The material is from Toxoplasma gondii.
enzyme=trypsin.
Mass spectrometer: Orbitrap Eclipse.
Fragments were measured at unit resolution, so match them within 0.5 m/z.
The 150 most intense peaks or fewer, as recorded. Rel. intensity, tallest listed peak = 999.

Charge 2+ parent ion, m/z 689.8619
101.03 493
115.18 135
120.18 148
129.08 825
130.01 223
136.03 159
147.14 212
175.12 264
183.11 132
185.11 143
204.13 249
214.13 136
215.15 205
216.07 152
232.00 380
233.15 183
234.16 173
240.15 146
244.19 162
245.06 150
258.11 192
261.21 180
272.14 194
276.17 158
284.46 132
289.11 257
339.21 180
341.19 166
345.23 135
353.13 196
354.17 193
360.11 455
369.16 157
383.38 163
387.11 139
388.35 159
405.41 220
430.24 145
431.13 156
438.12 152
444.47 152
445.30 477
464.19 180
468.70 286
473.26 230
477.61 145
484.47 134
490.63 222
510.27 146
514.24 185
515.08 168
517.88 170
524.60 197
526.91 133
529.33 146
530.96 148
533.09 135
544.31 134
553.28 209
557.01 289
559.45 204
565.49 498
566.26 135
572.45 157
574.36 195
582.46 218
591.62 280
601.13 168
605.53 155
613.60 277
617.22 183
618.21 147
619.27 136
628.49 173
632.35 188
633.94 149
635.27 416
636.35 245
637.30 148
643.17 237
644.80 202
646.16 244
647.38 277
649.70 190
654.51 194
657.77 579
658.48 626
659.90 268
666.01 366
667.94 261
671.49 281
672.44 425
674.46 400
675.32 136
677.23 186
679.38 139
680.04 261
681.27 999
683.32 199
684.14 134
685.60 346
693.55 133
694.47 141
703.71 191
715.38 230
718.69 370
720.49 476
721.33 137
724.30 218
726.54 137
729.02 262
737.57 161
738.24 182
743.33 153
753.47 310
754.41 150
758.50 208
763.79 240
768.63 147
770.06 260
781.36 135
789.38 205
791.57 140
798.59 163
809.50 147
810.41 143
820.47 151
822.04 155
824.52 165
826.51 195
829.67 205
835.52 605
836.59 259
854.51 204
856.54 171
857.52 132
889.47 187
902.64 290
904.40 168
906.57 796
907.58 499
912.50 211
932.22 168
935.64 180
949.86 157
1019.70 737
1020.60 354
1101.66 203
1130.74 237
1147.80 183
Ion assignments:
m/z 120.18: immonium F
m/z 129.08: y1-H2O
m/z 147.14: y1
m/z 204.13: a2
m/z 214.13: b2-H2O
m/z 232.00: b2
m/z 360.11: b3
m/z 388.35: y3
m/z 445.30: y4
m/z 473.26: b4
m/z 544.31: b5
m/z 681.27: prec-H2O++
m/z 720.49: y6
m/z 721.33: y6 M+1
m/z 789.38: b7-NH3
m/z 835.52: y7
m/z 836.59: y7 M+1
m/z 906.57: y8
m/z 907.58: y8 M+1
m/z 1019.70: y9
m/z 1020.60: y9 M+1
m/z 1147.80: y10
Proposed peptides: {"AC(+57.02)QLADFQGLKK": 0.99}
Modified residues: carbamidomethylation on C2; Elemental formula: C60H99N17O18S; Mass error: +1.3 ppm; Share of listed intensity explained: 25%; Bonds covered: 8 of 11; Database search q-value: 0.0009; From protein: glutamine--fructose-6-phosphate transaminase (isomerizing) (TGME49_231350, S8F2U3); Order taken from the database: A1-C2, F7-Q8, L10-K11